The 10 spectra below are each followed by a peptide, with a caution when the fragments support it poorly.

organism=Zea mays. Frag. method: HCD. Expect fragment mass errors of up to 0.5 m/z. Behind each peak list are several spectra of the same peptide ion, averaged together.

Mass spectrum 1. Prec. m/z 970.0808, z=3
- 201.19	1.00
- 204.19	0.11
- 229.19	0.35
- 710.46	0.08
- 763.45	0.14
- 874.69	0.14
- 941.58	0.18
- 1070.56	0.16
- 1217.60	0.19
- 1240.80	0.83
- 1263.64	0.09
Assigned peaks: a2 201.19, b2 229.19, y9 941.58, y10 1070.56, y11 1217.60, y22²⁺ 1240.80
Interpretation: DISLGSDDEYHEDSKFETAEFGSSDK
Certainty: uncertain, 60%
Runners-up: none of these [uncertain, 40%]

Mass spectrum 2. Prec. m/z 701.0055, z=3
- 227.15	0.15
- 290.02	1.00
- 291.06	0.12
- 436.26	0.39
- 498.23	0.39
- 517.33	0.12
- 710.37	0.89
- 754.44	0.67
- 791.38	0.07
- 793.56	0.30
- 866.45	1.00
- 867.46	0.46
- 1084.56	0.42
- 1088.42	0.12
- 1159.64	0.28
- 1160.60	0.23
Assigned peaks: b2 290.02, y4 498.23, y6 710.37, y7-H2O 791.38, y14²⁺ 793.56, y8 866.45, y8 13C 867.46, y10 1084.56, b9 1088.42
Interpretation: C(cam)ELIDEEQAFGVIVDHAR
Certainty: probable, 90%
Source protein: UDP-N-acetylmuramoyl-L-alanyl-D-glutamate--2,6-diaminopimelate ligase MurE homolog, chloroplastic (MURE, K7WCC7)
Protein's organism: Zea mays

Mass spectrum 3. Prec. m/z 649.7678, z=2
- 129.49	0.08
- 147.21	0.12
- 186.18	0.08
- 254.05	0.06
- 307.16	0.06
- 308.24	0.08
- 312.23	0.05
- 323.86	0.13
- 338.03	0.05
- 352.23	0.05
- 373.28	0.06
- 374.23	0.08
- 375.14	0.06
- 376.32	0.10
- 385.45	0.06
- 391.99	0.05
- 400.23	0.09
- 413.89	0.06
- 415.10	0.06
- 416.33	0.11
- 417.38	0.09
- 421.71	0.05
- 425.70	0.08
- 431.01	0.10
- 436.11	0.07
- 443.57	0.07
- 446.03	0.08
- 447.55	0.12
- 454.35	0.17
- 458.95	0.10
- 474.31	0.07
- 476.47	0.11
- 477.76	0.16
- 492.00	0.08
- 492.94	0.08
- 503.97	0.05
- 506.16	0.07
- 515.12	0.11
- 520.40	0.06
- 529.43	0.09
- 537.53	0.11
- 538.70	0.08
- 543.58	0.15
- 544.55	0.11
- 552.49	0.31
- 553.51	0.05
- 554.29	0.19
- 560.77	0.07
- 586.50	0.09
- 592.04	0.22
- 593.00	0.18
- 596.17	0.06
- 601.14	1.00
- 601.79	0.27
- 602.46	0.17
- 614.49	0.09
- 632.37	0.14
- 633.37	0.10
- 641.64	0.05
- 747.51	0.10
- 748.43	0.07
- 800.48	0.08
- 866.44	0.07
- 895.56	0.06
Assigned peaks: y1 147.21, a3 338.03, y3 376.32, b7 866.44
Interpretation: DYSANEWGDNK
Certainty: probable, 90%

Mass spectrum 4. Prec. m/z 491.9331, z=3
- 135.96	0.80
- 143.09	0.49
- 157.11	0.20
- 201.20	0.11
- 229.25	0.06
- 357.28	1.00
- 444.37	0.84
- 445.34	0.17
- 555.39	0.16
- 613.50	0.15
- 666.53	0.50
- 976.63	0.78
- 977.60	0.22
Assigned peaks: Y immonium 135.96, b2 143.09, y3 357.28, y4 444.37, y4 13C 445.34, b6 555.39, y12²⁺ 666.53, y9 976.63, y9 13C 977.60
Interpretation: AAAFHGAQYISPLK
Certainty: probable, 90%

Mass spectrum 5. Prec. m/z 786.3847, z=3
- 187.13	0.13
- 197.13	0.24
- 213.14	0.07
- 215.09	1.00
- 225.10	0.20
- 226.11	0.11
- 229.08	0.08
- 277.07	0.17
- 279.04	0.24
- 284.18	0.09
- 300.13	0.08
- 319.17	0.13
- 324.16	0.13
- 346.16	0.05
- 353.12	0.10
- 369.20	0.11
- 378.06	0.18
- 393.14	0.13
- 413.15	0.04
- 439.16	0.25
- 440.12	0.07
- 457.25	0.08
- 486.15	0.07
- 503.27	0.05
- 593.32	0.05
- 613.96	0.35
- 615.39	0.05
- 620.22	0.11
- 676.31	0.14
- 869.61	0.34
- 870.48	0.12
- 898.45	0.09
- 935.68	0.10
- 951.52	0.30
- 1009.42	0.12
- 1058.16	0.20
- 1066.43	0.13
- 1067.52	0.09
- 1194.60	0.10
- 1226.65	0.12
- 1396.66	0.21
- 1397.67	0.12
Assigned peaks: a2 215.09, b2-H2O 225.10, b4²⁺ 229.08, y3 319.17, b3-H2O 324.16, b4-H2O 439.16, b4-H2O 13C 440.12, b4 457.25, b5 620.22, y6 676.31, y15²⁺ 869.61, y8 951.52, y18²⁺ 1058.16, y9 1066.43, y9 13C 1067.52, y10 1194.60, y12 1396.66, y12 13C 1397.67
Interpretation: ELVDYLEVSDQDFKEDLTAK
Certainty: probable, 90%

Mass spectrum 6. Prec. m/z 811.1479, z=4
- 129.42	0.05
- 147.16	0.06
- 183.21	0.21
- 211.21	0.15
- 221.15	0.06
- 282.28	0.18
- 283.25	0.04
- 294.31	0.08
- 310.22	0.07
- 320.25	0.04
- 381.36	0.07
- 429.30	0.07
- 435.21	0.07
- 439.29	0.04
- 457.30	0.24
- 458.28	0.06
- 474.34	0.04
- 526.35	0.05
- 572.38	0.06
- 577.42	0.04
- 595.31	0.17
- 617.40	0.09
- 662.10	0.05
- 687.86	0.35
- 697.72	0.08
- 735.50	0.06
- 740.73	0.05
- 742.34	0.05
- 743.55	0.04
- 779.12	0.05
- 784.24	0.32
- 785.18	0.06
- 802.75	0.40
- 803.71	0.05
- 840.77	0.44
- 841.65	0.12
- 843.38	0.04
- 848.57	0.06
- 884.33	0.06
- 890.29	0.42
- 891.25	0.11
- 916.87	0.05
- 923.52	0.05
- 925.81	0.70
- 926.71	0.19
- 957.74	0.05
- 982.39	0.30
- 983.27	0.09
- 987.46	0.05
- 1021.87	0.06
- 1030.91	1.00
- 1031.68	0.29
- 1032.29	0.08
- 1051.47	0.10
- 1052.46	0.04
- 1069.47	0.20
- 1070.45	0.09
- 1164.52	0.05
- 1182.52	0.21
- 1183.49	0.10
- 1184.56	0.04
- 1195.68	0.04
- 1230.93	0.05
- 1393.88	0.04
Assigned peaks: y1 147.16, y2 294.31, b3-H2O 310.22, y3-H2O 439.29, y3 457.30, y3 13C 458.28, y4 572.38, b5-H2O or y15³⁺ 617.40, y17³⁺ 687.86, y5 735.50, y12²⁺ 784.24, y13²⁺ 840.77, y6 848.57, y14²⁺ 890.29, y15²⁺ 925.81, y16²⁺ 982.39, y17²⁺ 1030.91, b9-H2O 1051.47, b9-H2O 13C 1052.46, b9 1069.47, b9 13C 1070.45, b10-H2O 1164.52, b10 1182.52, b10 13C 1183.49, y9 1195.68, y21²⁺ 1230.93
Interpretation: EPTFC(cam)M(ox)GDDIPLAVLSQRPHLLYDYFK
Certainty: secure, 99%
Source protein: Ferredoxin-dependent glutamate synthase, chloroplastic (GLSF, P23225)
Protein's organism: Zea mays

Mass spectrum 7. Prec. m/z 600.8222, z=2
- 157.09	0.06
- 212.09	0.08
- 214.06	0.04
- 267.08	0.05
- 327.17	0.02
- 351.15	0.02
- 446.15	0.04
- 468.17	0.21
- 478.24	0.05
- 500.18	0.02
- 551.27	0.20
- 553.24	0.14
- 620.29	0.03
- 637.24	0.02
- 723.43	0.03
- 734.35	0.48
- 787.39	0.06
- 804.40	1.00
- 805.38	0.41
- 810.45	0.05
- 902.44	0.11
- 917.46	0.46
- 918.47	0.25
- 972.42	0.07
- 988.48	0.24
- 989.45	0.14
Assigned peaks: y1-H2O 157.09, b3-NH3 267.08, b5 468.17, y7-NH3 787.39, y7 804.40, y7 13C 805.38, y8 917.46, y8 13C 918.47, y9 988.48, y9 13C 989.45
Interpretation: DPALAPNSFLR
Certainty: probable, 90%

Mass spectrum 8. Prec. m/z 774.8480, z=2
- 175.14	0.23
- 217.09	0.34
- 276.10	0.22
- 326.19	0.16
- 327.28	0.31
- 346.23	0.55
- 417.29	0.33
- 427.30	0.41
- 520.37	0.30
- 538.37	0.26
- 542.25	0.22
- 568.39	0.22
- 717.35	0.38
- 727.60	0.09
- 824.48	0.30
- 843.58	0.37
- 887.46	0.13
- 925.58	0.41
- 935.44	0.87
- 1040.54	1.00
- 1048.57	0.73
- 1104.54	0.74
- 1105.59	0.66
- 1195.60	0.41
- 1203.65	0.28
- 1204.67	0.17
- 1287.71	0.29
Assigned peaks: b2 217.09, b3 346.23, a4 417.29, b4-H2O 427.30, b5-H2O 542.25, y9 1104.54, y10 1203.65, y10 13C 1204.67
Interpretation: ESEVDM(ox)SAFQYVK
Certainty: probable, 90%

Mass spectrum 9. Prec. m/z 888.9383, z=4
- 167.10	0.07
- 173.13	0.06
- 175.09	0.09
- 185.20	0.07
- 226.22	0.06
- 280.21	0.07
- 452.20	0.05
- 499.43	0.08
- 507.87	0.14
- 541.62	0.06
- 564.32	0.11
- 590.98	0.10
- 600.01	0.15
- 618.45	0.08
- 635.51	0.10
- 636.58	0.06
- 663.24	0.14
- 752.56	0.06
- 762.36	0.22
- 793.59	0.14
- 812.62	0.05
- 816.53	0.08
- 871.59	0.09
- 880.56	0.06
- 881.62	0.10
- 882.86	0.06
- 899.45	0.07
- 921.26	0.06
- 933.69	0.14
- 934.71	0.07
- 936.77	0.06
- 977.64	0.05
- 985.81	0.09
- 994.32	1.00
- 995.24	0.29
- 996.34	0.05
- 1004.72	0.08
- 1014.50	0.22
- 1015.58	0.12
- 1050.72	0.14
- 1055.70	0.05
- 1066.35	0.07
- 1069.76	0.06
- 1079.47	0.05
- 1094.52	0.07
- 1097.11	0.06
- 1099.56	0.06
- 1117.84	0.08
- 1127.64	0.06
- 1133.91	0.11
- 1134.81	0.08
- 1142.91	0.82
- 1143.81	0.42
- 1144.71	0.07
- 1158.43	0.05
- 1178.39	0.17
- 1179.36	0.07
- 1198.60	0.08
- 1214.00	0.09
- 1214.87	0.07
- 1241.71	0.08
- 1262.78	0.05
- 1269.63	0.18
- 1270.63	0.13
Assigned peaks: a2 175.09, b2-H2O 185.20, b10²⁺ 507.87, b11²⁺ 564.32, b12²⁺ 600.01, b6 618.45, b13²⁺ 635.51, y17³⁺ 663.24, y20³⁺ 762.36, y15²⁺ 881.62, y8 933.69, y8 13C 934.71, y17²⁺ 994.32, y9 1004.72, b10 1014.50, b10 13C 1015.58, y18²⁺ 1050.72, y30³⁺ 1079.47, y31³⁺ 1117.84, b11 1127.64, y10 or y20-H2O²⁺ 1133.91, y20²⁺ 1142.91, y21²⁺ 1178.39, b12 1198.60, y22²⁺ 1214.00, a13 1241.71, y11 1262.78, b13 1269.63, b13 13C 1270.63
Interpretation: DSDSGRPNGQIAAPSLPQLQEEEEAPERPAHVK
Certainty: probable, 90%

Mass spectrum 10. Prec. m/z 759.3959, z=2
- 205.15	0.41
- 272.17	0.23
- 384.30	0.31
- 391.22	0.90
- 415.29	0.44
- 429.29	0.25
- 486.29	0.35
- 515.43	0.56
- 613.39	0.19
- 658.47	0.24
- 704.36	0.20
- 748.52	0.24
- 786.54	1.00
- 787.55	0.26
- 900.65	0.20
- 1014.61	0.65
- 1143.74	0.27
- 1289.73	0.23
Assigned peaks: y4-H2O 384.30, b4-H2O 415.29, b5-H2O 486.29, y5 515.43, a7 704.36, y8 786.54, y8 13C 787.55, y10 1014.61, y13 1289.73
Interpretation: EVFGADIEAAIPASK
Certainty: probable, 90%